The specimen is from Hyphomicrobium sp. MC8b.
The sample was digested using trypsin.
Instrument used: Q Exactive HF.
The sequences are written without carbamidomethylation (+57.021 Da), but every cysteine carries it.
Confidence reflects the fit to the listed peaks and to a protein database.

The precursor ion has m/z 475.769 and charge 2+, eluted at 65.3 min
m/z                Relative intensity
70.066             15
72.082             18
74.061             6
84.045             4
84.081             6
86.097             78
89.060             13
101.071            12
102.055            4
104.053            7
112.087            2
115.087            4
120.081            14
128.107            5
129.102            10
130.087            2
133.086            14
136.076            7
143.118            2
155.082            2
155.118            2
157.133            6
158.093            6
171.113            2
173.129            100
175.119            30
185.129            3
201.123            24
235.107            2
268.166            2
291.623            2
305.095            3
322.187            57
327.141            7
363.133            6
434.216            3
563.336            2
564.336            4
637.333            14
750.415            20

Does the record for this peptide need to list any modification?
Negative.

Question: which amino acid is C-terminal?
Arginine, R.

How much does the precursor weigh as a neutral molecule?
Neutral mass: 949.523 Da; formula: (m/z − 1.00728) × 2.

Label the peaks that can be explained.
175.119 y1 +R, 322.187 y2 +F, 637.333 y5 +SLD, 750.415 y6 +L, 201.123 b2 +TV, 158.093 y1-NH3, 74.061 a1, 173.129 a2, 72.082 Imm-V, 86.097 Imm-L/I, 112.087 Imm-R-NH3, 120.081 Imm-F

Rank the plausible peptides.
TVLSLDFR (0.95)